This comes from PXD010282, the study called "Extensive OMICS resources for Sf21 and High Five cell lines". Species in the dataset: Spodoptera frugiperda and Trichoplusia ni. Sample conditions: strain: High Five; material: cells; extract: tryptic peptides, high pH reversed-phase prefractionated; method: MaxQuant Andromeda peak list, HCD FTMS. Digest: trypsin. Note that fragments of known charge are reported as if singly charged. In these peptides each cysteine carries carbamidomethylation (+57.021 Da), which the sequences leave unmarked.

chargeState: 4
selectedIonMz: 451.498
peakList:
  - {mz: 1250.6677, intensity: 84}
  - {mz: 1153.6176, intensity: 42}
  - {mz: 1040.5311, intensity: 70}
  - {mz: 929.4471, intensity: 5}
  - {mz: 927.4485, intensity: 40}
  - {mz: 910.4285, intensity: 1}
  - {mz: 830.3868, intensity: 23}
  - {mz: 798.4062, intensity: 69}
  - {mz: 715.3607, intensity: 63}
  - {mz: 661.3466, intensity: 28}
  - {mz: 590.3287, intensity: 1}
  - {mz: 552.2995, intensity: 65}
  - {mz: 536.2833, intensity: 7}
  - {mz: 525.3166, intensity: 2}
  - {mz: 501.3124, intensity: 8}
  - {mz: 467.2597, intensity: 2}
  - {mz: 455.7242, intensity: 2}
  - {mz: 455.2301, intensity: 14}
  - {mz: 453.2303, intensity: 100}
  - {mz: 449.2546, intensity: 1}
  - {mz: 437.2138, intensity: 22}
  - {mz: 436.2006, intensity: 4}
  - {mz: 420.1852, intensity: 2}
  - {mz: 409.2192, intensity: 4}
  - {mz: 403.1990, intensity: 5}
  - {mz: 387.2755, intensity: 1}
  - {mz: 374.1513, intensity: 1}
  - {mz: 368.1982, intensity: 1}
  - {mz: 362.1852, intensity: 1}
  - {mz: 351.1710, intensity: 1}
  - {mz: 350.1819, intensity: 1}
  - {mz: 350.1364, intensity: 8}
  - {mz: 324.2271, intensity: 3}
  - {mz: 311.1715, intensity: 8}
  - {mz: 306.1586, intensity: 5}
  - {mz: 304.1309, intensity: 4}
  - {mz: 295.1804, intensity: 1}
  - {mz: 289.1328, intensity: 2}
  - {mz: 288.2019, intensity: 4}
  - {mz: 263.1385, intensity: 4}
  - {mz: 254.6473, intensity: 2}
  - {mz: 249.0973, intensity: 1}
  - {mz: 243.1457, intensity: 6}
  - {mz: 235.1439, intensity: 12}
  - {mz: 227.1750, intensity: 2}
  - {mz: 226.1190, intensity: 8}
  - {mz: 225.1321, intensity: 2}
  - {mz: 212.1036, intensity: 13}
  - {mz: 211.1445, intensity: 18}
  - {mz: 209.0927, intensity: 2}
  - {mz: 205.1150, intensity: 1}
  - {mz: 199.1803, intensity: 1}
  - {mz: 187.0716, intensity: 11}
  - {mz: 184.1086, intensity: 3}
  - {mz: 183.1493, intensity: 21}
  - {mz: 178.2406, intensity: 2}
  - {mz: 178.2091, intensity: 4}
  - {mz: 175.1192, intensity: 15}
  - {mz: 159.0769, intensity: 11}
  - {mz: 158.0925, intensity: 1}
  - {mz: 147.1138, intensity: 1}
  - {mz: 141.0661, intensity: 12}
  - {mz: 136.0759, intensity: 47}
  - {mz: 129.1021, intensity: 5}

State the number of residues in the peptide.
A total of 15 residues.

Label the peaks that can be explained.
175.1192 [y1], 288.2019 [y2], 387.2755 [y3], 501.3124 [y4], 661.3466 [y5], 798.4062 [y6], 927.4485 [y7], 1040.5311 [y8], 1153.6176 [y9], 1250.6677 [y10], 243.1457 [b2], 158.0925 [y1-17], 910.4285 [y7-17], 225.1321 [b2-18], 226.1190 [b2-17], 437.2138 [b4-17], 536.2833 [b5-17], 183.1493 [int PL-28], 184.1086 [int PN-28], 199.1803 [int LL-28], 211.1445 [int PL], 212.1036 [int PN], 227.1750 [int LL], 311.1715 [int PNV], 324.2271 [int PLL], 374.1513 [int CNV], 590.3287 [int PLLEH]

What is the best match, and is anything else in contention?
NKPNVPLLEHCNVIR
Confidence: very high, 99%

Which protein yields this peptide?
Eukaryotic translation initiation factor 4 gamma 3 isoform X1 (LOC118281452, A0A9R0DKE6, Spodoptera frugiperda), residues 908 to 922 (shared; other genes: 2).

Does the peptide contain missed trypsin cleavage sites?
Zero missed sites.